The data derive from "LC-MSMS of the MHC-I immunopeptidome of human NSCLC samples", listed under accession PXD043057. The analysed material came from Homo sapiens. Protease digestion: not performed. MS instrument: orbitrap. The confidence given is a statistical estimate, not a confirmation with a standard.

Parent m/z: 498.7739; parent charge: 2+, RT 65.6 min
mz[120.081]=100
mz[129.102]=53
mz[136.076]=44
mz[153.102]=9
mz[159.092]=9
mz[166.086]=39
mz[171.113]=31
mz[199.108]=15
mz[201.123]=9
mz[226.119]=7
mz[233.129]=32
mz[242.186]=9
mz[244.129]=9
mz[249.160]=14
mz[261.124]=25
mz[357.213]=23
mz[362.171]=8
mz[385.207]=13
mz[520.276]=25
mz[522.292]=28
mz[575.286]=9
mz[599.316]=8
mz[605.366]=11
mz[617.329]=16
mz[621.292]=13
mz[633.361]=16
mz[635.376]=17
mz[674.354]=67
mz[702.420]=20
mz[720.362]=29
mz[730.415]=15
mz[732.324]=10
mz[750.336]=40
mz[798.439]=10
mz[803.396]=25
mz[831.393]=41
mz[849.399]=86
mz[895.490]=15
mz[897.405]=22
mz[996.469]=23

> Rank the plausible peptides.
  TPYIKDLF - 0.99

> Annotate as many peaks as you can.
y1 +F 166.086
y4 +KDL 522.292
y5 +I 635.376
y6 +Y 798.439
y7 +P 895.490
b2 +TP 199.108
b3 +Y 362.171
a2 171.113
IKD internal 357.213
YIKD internal 520.276
PYIKD internal 617.329
PYIKDL internal 730.415
Imm-F 120.081
Imm-Y 136.076

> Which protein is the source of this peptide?
Cullin-associated NEDD8-dissociated protein 1 (CAND1, Q86VP6), residues 562 to 569.

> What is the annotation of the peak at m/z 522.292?
At m/z 522.292: y4, corresponding to the last 4 residues (KDLF), charge 1+.

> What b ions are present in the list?
b2 and b3.